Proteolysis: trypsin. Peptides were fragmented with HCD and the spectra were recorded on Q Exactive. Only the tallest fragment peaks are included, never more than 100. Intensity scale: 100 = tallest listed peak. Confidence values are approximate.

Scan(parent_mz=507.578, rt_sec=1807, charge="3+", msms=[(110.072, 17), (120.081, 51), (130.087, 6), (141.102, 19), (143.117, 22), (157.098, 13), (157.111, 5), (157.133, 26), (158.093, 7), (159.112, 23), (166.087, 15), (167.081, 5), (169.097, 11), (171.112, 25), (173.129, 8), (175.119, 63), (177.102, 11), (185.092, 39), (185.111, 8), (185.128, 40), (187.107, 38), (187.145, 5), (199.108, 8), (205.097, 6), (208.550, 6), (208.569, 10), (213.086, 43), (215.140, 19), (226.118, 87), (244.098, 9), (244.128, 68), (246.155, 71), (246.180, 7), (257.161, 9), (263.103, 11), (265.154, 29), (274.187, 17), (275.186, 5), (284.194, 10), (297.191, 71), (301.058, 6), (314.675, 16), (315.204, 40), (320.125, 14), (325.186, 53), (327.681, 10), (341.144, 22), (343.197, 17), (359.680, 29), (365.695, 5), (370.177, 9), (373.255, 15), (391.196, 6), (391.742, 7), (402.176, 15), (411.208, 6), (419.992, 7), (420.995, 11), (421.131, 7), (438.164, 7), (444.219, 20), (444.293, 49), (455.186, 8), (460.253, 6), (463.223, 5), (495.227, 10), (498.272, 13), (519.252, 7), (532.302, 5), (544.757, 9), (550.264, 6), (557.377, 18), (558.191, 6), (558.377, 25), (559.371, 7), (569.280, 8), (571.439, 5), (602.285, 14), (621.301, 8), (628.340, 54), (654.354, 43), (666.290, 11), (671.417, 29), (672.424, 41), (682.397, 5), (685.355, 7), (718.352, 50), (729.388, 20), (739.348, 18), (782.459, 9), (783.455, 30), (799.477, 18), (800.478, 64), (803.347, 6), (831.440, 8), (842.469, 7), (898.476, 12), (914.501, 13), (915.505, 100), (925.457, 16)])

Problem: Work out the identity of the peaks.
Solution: 110.072 is immonium H, 120.081 is immonium F, 143.117 is a2, 158.093 is y1-NH3, 171.112 is b2, 175.119 is y1, 246.155 is y2, 370.177 is y7-CH4SO 2+, 402.176 is y7 2+, 495.227 is y9 2+, 519.252 is y5, 544.757 is y10 2+, 602.285 is y6-CH4SO, 666.290 is y6, 739.348 is y7-CH4SO, 803.347 is y7

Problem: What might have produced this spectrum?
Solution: LGFDVSVHM[+15.9949]SADAR, almost certain

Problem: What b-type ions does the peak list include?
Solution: b2.

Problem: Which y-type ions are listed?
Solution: y1, y2, y5, y6, y7, y9 and y10.